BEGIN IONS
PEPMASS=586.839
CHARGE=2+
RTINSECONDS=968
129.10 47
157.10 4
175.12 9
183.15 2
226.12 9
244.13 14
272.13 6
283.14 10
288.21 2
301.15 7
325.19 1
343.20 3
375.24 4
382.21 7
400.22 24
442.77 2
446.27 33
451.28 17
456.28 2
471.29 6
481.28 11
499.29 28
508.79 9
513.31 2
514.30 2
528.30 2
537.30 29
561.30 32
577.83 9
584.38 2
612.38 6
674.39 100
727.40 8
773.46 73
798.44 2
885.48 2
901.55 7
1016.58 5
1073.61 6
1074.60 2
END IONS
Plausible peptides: {"VGDKVLDASLR": 0.99}
Share of listed intensity explained: 95% | Backbone bonds with an ion: 10 of 10 | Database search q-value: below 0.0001 | From protein: ATP synthase subunit delta (atpH, A0A4V0YR96) | Protein positions: 159-169 | Residues whose order the peaks leave open: none
Assignments: 674.39 [y(6)], 773.46 [y(7)], 129.10 [a(2)], 446.27 [y(4)], 561.30 [y(5)], 537.30 [y(10)(2+)], 499.29 [b(5)], 400.22 [b(4)], 451.28 [y(8)(2+)], 244.13 [a(3)], 481.28 [b(5)-H2O], 508.79 [y(9)(2+)], 175.12 [y(1)], 577.83 [prec-H2O(2+)], 727.40 [b(7)], 301.15 [internal-GDK], 901.55 [y(8)], 382.21 [b(4)-H2O], 471.29 [a(5)], 1073.61 [y(10)], 612.38 [b(6)], 272.13 [b(3)], 1016.58 [y(9)], 375.24 [y(3)], 157.10 [b(2)], 343.20 [internal-DKV], 442.77 [y(8)-NH3(2+)], 584.38 [a(6)], 456.28 [internal-DKVL], 885.48 [b(9)], 528.30 [y(10)-H2O(2+)], 798.44 [b(8)], 288.21 [y(2)]

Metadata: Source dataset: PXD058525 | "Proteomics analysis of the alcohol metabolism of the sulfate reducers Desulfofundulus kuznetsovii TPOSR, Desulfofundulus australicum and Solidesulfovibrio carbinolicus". Sample conditions: material: cells; genotype: wild type; treatment: electron donor: ethanol; dose: 20 mM; medium: sulfate basal medium with cobalt and vitamin B12; time: mid-exponential phase. Protease for the digest: trypsin. Fragmentation was carried out by HCD, with Orbitrap Exploris 480 as the instrument.